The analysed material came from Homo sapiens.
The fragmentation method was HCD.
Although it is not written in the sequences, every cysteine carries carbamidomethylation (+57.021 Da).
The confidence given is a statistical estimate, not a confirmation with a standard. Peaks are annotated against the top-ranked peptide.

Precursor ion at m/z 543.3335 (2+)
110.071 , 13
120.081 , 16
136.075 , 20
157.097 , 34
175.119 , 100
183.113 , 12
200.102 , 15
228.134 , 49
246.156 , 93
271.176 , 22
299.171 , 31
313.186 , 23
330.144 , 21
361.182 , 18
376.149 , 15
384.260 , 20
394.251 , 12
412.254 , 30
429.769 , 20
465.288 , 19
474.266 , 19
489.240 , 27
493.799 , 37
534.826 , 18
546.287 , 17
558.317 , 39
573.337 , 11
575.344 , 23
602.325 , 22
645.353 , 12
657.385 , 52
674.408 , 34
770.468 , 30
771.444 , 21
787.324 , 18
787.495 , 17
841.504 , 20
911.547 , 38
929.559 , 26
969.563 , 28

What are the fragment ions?
157.097: b2
175.119: y1
200.102: internal GAA
228.134: b3
271.176: a4
299.171: b4
313.186: internal GAAL
384.260: a5
394.251: y6++
412.254: b5
429.769: y7++
465.288: y8++
493.799: y9++
558.317: y4-NH3
575.344: y4
657.385: y5-NH3
674.408: y5
770.468: y6-NH3
787.495: y6
841.504: y7-NH3
911.547: b9
969.563: y9-NH3

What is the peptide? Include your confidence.
VGAALVMLRR
Chance of being right: 99%

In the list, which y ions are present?
y1, y4, y5, y6, y7, y8 and y9.